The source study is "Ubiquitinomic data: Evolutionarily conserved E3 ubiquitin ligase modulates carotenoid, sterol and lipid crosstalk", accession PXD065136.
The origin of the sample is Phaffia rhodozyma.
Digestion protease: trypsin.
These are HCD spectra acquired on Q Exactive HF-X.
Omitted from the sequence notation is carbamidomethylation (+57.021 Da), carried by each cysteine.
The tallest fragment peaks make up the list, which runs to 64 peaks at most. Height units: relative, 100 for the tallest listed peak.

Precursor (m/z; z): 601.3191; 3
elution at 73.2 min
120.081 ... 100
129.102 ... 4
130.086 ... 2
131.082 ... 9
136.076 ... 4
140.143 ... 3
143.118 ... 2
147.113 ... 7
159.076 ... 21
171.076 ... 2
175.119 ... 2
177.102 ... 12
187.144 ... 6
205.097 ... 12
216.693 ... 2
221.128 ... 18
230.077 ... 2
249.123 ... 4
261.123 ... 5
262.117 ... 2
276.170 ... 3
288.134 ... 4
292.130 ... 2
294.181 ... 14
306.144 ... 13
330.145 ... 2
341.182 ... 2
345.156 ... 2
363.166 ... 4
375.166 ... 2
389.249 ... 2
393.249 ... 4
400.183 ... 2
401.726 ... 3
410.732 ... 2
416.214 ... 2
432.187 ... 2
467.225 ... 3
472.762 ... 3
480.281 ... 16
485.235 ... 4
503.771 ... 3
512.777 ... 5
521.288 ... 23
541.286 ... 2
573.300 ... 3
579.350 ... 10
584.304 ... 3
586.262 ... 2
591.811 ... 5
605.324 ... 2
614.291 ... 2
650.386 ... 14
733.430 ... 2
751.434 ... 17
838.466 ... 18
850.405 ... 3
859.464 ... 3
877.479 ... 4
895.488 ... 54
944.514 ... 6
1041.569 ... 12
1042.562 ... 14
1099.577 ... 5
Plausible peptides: {"TFGIGGDLPPK[GG]TDLTR": "98%"}
Mods: a diglycine remnant of ubiquitin on K11 | Formula: C79H128N22O26 | Precursor error: -0.9 ppm | Share of listed intensity explained: 38% | Bond coverage: 8 of 15 | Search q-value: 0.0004 | Source protein: 60S ribosomal protein L8 (A0A0F7SPL4) | Species: Phaffia rhodozyma | Stretches of unproven order: T1-F2, I4-L8, P10-K11, T12-D13
What each peak is:
120.08: immonium F
175.12: y1
221.13: a2
230.08: internal-GGD
249.12: b2
276.17: y2
288.13: b3-H2O
306.14: b3
389.25: y3
472.76: y7²⁺
512.78: y8-NH3²⁺
521.29: y8²⁺
605.32: y5
944.51: y7
1041.57: y8
Likely interfering peptide: TGFGSTAVSVFK, charge 2, m/z 600.82; its peaks: y1 147.11, b2 159.08, y2 294.18, b4 363.17, y3 393.25, y4 480.28, y5 579.35, y6 650.39, y7 751.43, y8 838.47, y9 895.49, y10 1042.56, y11 1099.58